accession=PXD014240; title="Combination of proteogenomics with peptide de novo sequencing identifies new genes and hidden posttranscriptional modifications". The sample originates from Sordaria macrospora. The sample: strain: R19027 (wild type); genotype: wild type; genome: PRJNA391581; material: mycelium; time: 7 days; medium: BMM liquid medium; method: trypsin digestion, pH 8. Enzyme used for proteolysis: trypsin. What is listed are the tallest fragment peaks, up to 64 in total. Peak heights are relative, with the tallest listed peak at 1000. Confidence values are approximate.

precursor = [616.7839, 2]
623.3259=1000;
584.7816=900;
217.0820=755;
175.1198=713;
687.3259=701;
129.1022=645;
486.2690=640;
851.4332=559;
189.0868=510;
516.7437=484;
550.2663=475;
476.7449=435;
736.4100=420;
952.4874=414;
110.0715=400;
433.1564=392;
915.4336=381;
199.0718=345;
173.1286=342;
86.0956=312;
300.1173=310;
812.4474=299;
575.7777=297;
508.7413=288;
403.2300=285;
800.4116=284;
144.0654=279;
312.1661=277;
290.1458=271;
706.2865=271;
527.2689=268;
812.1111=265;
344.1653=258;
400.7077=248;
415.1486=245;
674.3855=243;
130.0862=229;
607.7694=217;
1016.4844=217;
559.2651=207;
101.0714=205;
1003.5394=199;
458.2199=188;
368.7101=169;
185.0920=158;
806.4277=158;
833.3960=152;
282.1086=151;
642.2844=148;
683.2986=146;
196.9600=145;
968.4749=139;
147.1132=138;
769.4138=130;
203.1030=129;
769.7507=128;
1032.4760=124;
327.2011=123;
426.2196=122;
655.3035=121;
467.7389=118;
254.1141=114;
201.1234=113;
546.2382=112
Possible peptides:
1) DTTDLHM[+15.9949]LDR 0.99
PTMs: oxidation on M7; Explained intensity: 70%; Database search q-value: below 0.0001; Source protein: Fe-S cluster assembly protein DRE2 (SMACR_05572, A0A8S8ZBV5); Species: Sordaria macrospora; Precursor neutral mass: 1231.553 Da
Annotated peaks:
y1: 175.1198
y2: 290.1458
y3: 403.2300
y4: 550.2663
y5: 687.3259
y5^2: 344.1653
y6: 800.4116
y6^2: 400.7077
y7: 915.4336
y7^2: 458.2199
y8: 1016.4844
y8^2: 508.7413
y9^2: 559.2651
b2: 217.0820
b4: 433.1564
b5: 546.2382
b6: 683.2986
y4-CH4SO: 486.2690
y5-CH4SO: 623.3259
y5-CH4SO^2: 312.1661
y6-CH4SO: 736.4100
y6-CH4SO^2: 368.7101
y7-CH4SO: 851.4332
y7-CH4SO^2: 426.2196
y8-CH4SO: 952.4874
y8-CH4SO^2: 476.7449
y9-CH4SO^2: 527.2689
b2-H2O: 199.0718
b3-H2O: 300.1173
b4-H2O: 415.1486
a2: 189.0868
a6: 655.3035
parent-CH4SO^2: 584.7816
internal TT-H2O: 185.0920
internal TT: 203.1030
immonium L/I: 86.0956
immonium H: 110.0715